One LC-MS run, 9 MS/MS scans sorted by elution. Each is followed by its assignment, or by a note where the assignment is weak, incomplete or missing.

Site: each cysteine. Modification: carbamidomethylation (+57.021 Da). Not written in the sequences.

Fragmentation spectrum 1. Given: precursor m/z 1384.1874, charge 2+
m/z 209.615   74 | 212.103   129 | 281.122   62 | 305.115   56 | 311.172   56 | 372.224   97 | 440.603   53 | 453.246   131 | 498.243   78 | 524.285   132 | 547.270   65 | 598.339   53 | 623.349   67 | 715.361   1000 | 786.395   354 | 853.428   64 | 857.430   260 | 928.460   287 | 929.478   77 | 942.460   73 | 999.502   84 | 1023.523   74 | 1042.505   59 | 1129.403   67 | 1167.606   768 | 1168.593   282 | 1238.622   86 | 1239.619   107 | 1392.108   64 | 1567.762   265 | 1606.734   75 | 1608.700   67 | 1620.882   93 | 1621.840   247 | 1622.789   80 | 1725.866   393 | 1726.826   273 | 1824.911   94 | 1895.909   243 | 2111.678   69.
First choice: LASM[Oxidation]PAGGAVAVSAGGGSAAPAAAAAPAAAEEK selected as M+1
Certainty: fairly high
Other contenders: n/a
Modified residues: oxidation on M4; Formula: C116H192N34O42S; From protein: Large ribosomal subunit protein P2 (RPLP2, H0ZHQ4); Position in protein: 62-94; Measured neutral mass: 2766.360 Da (M+1 peak)
Peak labels: 311.172 -> internal AAPA, 453.246 -> internal PAGGAV, 498.243 -> b5-H2O, 547.270 -> y5, 715.361 -> y7, 786.395 -> y8, 853.428 -> b10-H2O, 857.430 -> y9, 928.460 -> y10, 942.460 -> b11, 999.502 -> y11, 1023.523 -> b12-H2O, 1167.606 -> y13, 1238.622 -> y14, 1239.619 -> y30-NH3 2+, 1567.762 -> y19, 1725.866 -> y21, 1824.911 -> y22, 1895.909 -> y23

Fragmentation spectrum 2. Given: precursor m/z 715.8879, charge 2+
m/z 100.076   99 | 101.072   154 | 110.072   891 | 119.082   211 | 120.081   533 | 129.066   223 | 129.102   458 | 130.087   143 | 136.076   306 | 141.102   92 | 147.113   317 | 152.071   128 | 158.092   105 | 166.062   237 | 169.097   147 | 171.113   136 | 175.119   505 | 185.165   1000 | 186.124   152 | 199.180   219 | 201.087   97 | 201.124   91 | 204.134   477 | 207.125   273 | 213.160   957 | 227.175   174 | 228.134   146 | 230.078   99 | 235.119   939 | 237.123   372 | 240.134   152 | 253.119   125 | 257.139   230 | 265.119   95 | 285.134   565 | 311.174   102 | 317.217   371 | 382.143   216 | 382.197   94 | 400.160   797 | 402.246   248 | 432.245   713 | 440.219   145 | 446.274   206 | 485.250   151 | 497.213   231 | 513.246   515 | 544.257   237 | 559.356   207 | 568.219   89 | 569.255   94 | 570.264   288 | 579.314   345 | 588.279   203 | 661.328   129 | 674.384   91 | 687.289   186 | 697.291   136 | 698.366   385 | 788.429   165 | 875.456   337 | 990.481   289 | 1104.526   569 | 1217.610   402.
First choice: VLLNDSNDLSALR selected as M+1
Certainty: high
Other contenders: n/a
Modified residues: none; Formula: C60H104N18O22; From protein: Sperm acrosome associated 9 (SPACA9, A0A674GN57); Position in protein: 105-117; Measured neutral mass: 1429.761 Da (M+1 peak)
Peak labels: 158.092 -> y1-NH3, 175.119 -> y1, 185.165 -> a2, 213.160 -> b2, 446.274 -> y4, 544.257 -> y10-NH3 2+, 559.356 -> y5, 674.384 -> y6, 788.429 -> y7, 875.456 -> y8, 990.481 -> y9, 1104.526 -> y10, 1217.610 -> y11

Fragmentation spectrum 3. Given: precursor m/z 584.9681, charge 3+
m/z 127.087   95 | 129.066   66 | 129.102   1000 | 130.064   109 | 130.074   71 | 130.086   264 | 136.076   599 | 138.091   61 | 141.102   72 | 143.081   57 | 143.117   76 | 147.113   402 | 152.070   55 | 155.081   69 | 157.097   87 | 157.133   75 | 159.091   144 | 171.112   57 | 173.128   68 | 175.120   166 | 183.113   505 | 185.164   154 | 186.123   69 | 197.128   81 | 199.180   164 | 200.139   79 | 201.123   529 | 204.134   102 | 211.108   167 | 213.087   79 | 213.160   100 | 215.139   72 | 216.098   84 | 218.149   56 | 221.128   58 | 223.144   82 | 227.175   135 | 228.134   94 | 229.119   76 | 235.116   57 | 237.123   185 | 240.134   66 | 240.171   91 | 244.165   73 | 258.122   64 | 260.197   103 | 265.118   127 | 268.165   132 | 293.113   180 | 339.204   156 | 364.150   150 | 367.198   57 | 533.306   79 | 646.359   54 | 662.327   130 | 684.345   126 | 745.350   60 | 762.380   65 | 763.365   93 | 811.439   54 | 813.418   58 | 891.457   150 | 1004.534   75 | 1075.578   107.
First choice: EVGVYEAIKDDSWLK selected as M+1
Certainty: high
Other contenders: n/a
Modified residues: none; Formula: C80H122N18O26; Measured neutral mass: 1751.882 Da (M+1 peak)
Peak labels: 129.102 -> y1-H2O, 130.086 -> y1-NH3, 136.076 -> imm Y, 147.113 -> y1, 159.091 -> imm W, 201.123 -> a2, 211.108 -> b2-H2O, 229.119 -> b2, 260.197 -> y2, 364.150 -> internal YEA, 367.198 -> b4-H2O, 533.306 -> y4, 684.345 -> y11 2+, 745.350 -> y6-H2O, 762.380 -> y13 2+, 763.365 -> y6, 891.457 -> y7, 1004.534 -> y8, 1075.578 -> y9

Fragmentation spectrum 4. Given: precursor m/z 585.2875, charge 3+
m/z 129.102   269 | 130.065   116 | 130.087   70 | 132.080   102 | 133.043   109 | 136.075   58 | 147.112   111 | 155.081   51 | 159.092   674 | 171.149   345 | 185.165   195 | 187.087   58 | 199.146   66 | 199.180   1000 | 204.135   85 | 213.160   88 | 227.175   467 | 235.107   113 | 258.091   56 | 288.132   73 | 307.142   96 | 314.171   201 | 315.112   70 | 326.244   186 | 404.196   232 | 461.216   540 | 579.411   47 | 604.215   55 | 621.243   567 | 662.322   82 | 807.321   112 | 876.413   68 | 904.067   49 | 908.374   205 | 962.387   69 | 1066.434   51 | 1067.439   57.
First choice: LIVVDFSATWCGPCK selected as M+1
Certainty: high
Other contenders: n/a
Modified residues: only the fixed ones; Formula: C79H121N19O22S2; Measured neutral mass: 1752.841 Da (M+1 peak)
Peak labels: 129.102 -> y1-H2O, 130.087 -> y1-NH3, 133.043 -> imm C(cam), 147.112 -> y1, 155.081 -> internal GP, 159.092 -> imm W, 185.165 -> internal IV-CO, 199.180 -> a2, 213.160 -> internal IV, 227.175 -> b2, 235.107 -> internal FS, 258.091 -> internal PC, 288.132 -> internal TW, 307.142 -> y2, 314.171 -> internal VVD, 315.112 -> internal CGP, 326.244 -> b3, 404.196 -> y3, 461.216 -> y4, 604.215 -> y5-NH3, 621.243 -> y5, 807.321 -> y6, 908.374 -> y7, 962.387 -> y8-NH3, 1066.434 -> y9, 1067.439 -> y9 isotope

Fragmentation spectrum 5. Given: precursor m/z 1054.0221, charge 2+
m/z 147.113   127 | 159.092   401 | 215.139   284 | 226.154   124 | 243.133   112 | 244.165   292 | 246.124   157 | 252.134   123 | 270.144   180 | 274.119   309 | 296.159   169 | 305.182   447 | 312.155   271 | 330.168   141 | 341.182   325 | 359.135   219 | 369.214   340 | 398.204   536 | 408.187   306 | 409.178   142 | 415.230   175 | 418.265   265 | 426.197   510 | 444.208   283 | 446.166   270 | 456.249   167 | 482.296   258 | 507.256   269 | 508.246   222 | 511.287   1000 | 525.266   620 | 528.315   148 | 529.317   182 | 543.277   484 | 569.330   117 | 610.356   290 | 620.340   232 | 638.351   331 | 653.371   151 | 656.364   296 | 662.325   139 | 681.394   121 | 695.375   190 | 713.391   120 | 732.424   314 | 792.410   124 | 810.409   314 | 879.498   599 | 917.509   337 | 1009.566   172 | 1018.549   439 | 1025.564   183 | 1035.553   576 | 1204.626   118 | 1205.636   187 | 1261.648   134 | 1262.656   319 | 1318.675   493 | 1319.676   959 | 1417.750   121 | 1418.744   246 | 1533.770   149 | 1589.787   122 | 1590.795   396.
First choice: EISWGDVGGWTGQGGSILGTK selected as M+2
Certainty: high
Other contenders: n/a
Modified residues: none; Formula: C93H141N25O31; From protein: ATP-dependent 6-phosphofructokinase (PFKP, H0YRJ9); Position in protein: 451-471; Measured neutral mass: 2106.030 Da (M+2 peak)
Peak labels: 147.113 -> y1, 159.092 -> imm W, 215.139 -> a2, 243.133 -> b2, 305.182 -> y3, 312.155 -> b3-H2O, 330.168 -> b3, 359.135 -> internal WGD, 418.265 -> y4, 446.166 -> internal SWGD, 732.424 -> y8, 917.509 -> y10, 1018.549 -> y11, 1204.626 -> y12, 1205.636 -> y12 isotope, 1261.648 -> y13, 1262.656 -> y13 isotope, 1318.675 -> y14, 1319.676 -> y14 isotope, 1417.750 -> y15, 1418.744 -> y15 isotope, 1589.787 -> y17, 1590.795 -> y17 isotope

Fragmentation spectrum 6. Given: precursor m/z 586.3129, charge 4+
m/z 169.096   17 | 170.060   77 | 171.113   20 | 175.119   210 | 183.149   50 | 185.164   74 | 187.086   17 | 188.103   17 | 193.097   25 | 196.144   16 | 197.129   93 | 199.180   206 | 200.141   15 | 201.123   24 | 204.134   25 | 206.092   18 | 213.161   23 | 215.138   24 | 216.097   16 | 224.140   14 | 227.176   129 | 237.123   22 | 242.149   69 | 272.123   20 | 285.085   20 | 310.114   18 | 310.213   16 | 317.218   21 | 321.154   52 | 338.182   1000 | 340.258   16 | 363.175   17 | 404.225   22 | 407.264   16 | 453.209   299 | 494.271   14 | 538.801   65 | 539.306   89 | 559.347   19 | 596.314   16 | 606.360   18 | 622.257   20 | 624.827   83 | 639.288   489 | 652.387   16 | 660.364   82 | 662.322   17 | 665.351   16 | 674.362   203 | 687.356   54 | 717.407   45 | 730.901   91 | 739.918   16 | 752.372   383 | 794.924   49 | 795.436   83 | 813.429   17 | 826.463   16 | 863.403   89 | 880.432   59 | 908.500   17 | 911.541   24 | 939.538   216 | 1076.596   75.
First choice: RPWVLSSLHN[Deamidated]GVIQLWDYR selected as M+2
Certainty: fairly high
Other contenders: n/a
Modified residues: deamidation on N10; Formula: C109H162N30O28; From protein: Coatomer subunit alpha (COPA, A0A674GRQ2); Position in protein: 168-186; Measured neutral mass: 2341.222 Da (M+2 peak)
Peak labels: 175.119 -> y1, 185.164 -> internal VL-CO, 201.123 -> internal LS, 213.161 -> internal VL, 242.149 -> internal IQ, 272.123 -> internal N[Deamidated]GV, 310.114 -> internal HN[Deamidated]G, 321.154 -> y2-NH3, 338.182 -> y2, 453.209 -> y3, 538.801 -> b9 2+, 539.306 -> b4, 596.314 -> b10 2+, 622.257 -> y4-NH3, 624.827 -> b11 2+, 639.288 -> y4, 652.387 -> b5, 665.351 -> b12-H2O 2+, 674.362 -> b12 2+, 730.901 -> b13 2+, 752.372 -> y5, 794.924 -> b14 2+, 826.463 -> b7, 863.403 -> y6-NH3, 880.432 -> y6, 911.541 -> a8, 939.538 -> b8, 1076.596 -> b9

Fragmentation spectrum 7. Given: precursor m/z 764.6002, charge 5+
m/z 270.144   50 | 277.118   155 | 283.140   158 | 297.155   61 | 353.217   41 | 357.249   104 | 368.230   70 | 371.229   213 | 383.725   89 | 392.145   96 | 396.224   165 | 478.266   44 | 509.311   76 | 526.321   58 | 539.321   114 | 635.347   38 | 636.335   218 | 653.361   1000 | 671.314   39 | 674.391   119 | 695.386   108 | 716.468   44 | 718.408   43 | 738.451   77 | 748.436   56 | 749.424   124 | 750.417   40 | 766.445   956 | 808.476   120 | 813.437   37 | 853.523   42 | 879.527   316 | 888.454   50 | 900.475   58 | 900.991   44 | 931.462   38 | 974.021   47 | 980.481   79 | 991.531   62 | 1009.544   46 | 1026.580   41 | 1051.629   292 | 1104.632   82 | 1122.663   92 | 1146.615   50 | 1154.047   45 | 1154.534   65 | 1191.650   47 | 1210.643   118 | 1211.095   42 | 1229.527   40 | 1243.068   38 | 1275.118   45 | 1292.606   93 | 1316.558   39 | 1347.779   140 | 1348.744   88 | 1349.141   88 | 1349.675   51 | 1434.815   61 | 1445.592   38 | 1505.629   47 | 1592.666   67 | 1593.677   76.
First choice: KEIPANIIFEDEQCLAFHDISPQAPTHFLVIPK selected as M+1
Certainty: fairly high
Other contenders: KEIPANIIFEDEQ[Deamidated]CLAFHDISPQAPTHFLVIPK - very low
Deamidation and a 13C precursor both add about 1 Da.
Modified residues: only the fixed ones; Formula: C176H269N43O50S; Measured neutral mass: 3817.965 Da (M+1 peak)
Peak labels (best match): 270.144 -> internal APT, 277.118 -> internal FE, 283.140 -> internal PAN, 297.155 -> internal PQA, 353.217 -> b3-H2O, 357.249 -> y3, 371.229 -> b3, 383.725 -> b7 2+, 392.145 -> internal FED, 396.224 -> internal IPAN, 509.311 -> internal PANII, 526.321 -> y9 2+, 539.321 -> b5, 635.347 -> b6-H2O, 636.335 -> b6-NH3, 653.361 -> b6, 674.391 -> y12 2+, 695.386 -> internal PTHFLV, 716.468 -> y6, 738.451 -> a7, 748.436 -> b7-H2O, 749.424 -> b7-NH3, 766.445 -> b7, 853.523 -> y7, 879.527 -> b8, 888.454 -> y23 3+, 931.462 -> y24 3+, 974.021 -> y17 2+, 980.481 -> y25 3+, 1009.544 -> y18 2+, 1051.629 -> y9, 1122.663 -> y10, 1347.779 -> y12, 1434.815 -> y13

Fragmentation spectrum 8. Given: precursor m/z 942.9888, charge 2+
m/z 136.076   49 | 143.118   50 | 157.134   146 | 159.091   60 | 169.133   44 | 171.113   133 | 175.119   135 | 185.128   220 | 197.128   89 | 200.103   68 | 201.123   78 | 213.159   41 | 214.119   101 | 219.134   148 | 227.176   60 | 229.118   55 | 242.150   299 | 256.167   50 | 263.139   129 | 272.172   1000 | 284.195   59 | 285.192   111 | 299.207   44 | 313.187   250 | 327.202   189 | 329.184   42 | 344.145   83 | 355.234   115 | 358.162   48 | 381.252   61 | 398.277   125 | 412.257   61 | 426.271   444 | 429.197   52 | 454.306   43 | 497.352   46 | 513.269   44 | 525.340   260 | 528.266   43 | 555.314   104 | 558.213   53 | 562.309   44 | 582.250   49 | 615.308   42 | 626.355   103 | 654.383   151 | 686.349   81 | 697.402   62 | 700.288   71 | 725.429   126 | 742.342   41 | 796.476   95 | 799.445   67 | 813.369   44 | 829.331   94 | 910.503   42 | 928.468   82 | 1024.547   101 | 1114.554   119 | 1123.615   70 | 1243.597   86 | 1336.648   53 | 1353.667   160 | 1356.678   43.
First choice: ALVDELEWEIAQ[Deamidated]VDPR selected as M+1
Certainty: low
Other contenders: n/a
Measured neutral mass: 1883.963 Da (M+1 peak)
Peak labels: 157.134 -> a2, 159.091 -> imm W, 175.119 -> y1, 185.128 -> b2, 272.172 -> y2, 284.195 -> b3, 344.145 -> internal VDE, 358.162 -> internal DEL, 528.266 -> b5, 615.308 -> y5, 686.349 -> y6, 928.468 -> y8, 1114.554 -> y9, 1243.597 -> y10, 1356.678 -> y11

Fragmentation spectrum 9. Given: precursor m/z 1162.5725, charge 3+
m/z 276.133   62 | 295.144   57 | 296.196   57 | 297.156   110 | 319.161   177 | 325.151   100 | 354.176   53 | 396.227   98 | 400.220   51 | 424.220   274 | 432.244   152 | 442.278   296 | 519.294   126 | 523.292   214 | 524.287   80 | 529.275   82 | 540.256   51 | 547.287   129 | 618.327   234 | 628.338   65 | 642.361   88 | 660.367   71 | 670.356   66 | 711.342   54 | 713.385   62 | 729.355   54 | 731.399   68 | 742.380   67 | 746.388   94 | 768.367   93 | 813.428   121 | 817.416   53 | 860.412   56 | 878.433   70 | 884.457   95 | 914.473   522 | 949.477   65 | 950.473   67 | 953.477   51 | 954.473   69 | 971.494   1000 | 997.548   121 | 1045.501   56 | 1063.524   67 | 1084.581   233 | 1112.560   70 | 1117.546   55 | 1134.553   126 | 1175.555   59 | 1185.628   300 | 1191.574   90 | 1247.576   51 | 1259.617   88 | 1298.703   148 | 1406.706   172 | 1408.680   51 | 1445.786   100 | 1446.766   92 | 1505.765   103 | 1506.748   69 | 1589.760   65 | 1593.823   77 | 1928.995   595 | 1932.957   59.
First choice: FTGAGILAM[Oxidation]ANAGPDTN[Deamidated]GSQFFLTLGPAQWLDGK selected as M+2
Certainty: medium
Other contenders: FTGAGILAM[Oxidation]ANAGPDTNGSQFFLTLGPAQWLDGK selected as M+3 - very low
Deamidation and a 13C precursor both add about 1 Da.
From protein: Peptidyl-prolyl cis-trans isomerase (PPIL1, B5FXA7); Position in protein: 92-125; Measured neutral mass: 3484.696 Da (M+2 peak)
Peak labels (best match): 276.133 -> internal QF, 295.144 -> internal FF, 297.156 -> internal PAQ, 319.161 -> y3, 354.176 -> internal GPAQ, 432.244 -> y4, 519.294 -> a6, 529.275 -> b6-H2O, 547.287 -> b6, 618.327 -> y5, 642.361 -> b7-H2O, 660.367 -> b7, 711.342 -> internal PAQWLD, 713.385 -> b8-H2O, 729.355 -> y6-NH3, 731.399 -> b8, 746.388 -> y6, 817.416 -> y7, 878.433 -> b9, 914.473 -> y8, 949.477 -> b10, 950.473 -> b10 isotope, 953.477 -> y9-H2O, 954.473 -> y9-NH3, 971.494 -> y9, 1045.501 -> b11-H2O, 1063.524 -> b11, 1084.581 -> y10, 1117.546 -> b12-NH3, 1134.553 -> b12, 1175.555 -> y22 2+, 1185.628 -> y11, 1191.574 -> b13, 1259.617 -> y24-NH3 2+, 1298.703 -> y12, 1445.786 -> y13, 1589.760 -> y31 2+

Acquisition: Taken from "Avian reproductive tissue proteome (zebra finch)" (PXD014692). Sample: Taeniopygia guttata. Recorded for this sample: run type: fraction series; extract: RIPA buffer protein extract, SDS-PAGE in-gel tryptic digest. Enzyme used for proteolysis: trypsin. Spectra were acquired by HCD fragmentation; the instrument was Q Exactive.